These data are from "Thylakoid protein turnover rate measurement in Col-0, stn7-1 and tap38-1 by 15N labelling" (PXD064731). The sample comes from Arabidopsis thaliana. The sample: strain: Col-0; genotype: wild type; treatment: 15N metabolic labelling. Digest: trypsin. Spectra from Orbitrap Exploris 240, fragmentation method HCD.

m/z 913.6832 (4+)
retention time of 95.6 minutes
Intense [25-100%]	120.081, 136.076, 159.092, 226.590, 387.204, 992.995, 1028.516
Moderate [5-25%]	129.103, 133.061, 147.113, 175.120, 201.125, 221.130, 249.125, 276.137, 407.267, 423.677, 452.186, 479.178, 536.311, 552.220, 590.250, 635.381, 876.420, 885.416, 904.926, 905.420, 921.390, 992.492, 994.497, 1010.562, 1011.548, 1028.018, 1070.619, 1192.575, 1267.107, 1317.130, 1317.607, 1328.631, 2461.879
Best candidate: FQM(+15.99)EPNTGVTFDDVAGVDEAKQDFMEVVEFLK
Probability: 90%
PTMs: oxidation on M3
Calculated mass: 3650.6797 Da
Precursor error: +6.6 ppm
Explained intensity: 43%
Bonds covered: 10 of 31
Order taken from the database: F1-Q2, M3-E4, P5-G8, V9-F11, D12-V14, G16-V27, F30-L31
Fragment matches: imm(F) = 120.081 | y1-H2O = 129.103 | y1 = 147.113 | b2 = 276.137 | y3 = 407.267 | internal TFDD = 479.178 | y4 = 536.311 | b4 = 552.220 | y5 = 635.381 | b8 = 921.390 | y17++ = 992.492 | y17++ isotope = 992.995 | y18++ = 1028.018 | y18++ isotope = 1028.516 | y21++ = 1192.575